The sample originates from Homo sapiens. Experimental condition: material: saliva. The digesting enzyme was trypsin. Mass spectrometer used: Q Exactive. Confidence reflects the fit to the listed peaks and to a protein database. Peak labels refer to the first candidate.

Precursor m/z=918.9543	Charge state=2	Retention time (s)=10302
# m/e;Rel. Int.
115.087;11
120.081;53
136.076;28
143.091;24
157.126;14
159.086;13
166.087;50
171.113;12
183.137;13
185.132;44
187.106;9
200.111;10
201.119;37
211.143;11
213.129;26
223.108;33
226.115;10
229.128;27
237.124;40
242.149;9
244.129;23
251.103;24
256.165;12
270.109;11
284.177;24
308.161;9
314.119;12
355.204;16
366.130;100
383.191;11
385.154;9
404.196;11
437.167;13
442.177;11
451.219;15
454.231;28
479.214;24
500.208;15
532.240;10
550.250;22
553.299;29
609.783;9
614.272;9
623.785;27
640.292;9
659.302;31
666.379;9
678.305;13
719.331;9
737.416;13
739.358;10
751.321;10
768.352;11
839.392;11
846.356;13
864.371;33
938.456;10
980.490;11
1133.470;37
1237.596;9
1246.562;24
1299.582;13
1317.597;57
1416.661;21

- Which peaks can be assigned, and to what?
  166.087 is y1; 237.124 is y2; 308.161 is y3; 251.103 is b2; 366.130 is b3; 479.214 is b4; 550.250 is b5; 678.305 is b6; 864.371 is b8; 1133.470 is b11; 1246.562 is b12; 1317.597 is b13; 1416.661 is b14; 532.240 is b5-H2O; 846.356 is b8-H2O; 1299.582 is b13-H2O; 223.108 is a2; 451.219 is a4; 171.113 is internal-GL; 242.149 is internal-GLA; 256.165 is internal-LAA; 270.109 is internal-PDG; 383.191 is internal-PDGL; 454.231 is internal-PDGLA; 553.299 is internal-PDGLAV; 120.081 is imm F; 136.076 is imm Y

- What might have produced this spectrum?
  SYDIAQDAPDGLAVLAAF
ID confidence: confident, 99%

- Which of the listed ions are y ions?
  y1, y2 and y3.

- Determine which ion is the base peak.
  For m/z 366.130, the assignment is b3: the first 3 residues (SYD), charge 1+.

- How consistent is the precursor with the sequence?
  Calculation gives m/z 918.9543, hence an error of -0.1 ppm.

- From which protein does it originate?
  Carbonic anhydrase 6 (CA6, P23280), residues 148 to 165.